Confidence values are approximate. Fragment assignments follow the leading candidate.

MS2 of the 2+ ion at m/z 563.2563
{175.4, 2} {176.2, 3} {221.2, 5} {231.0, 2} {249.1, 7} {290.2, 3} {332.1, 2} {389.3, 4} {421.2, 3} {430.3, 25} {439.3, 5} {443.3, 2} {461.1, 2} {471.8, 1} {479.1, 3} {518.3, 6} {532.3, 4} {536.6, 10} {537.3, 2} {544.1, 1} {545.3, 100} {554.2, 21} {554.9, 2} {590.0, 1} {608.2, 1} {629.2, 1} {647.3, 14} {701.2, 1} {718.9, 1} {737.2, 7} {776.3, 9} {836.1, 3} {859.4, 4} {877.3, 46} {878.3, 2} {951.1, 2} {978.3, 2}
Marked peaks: y2 = 290.2, y3 = 389.3, y4 = 518.3, y5 = 647.3, y6 = 776.3, y7 = 877.3, y7++ = 439.3, y8 = 978.3, b2 = 249.1, b4 = 479.1, b5 = 608.2, b6 = 737.2, y7-H2O = 859.4, y7-H2O++ = 430.3, b2-H2O = 231.0, b3-H2O = 332.1, a2 = 221.2, prec-H2O++ = 554.2, y7 iso1 = 878.3
Possible identities: {"FTTEEEVDR": 0.99}
PTMs: none
Calculated monoisotopic mass: 1124.4986 Da
Precursor error: -0.5 ppm
Matched intensity: 55%
Bonds covered: 7 of 8
Protein match: cysteine desulfurase (Os09g0338400, Q6ERL4)
Location: 414-422
Residues whose order the peaks leave open: D8-R9

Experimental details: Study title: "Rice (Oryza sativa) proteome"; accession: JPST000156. The sample comes from Oryza sativa. Conditions of this sample: material: undifferentiated cultured cells; extract: tryptic digest; fraction: SCX fraction 2. Protease for the digest: trypsin. The mass spectrometer was LTQ Orbitrap. Low-resolution MS/MS; allow 0.5 m/z on fragment masses.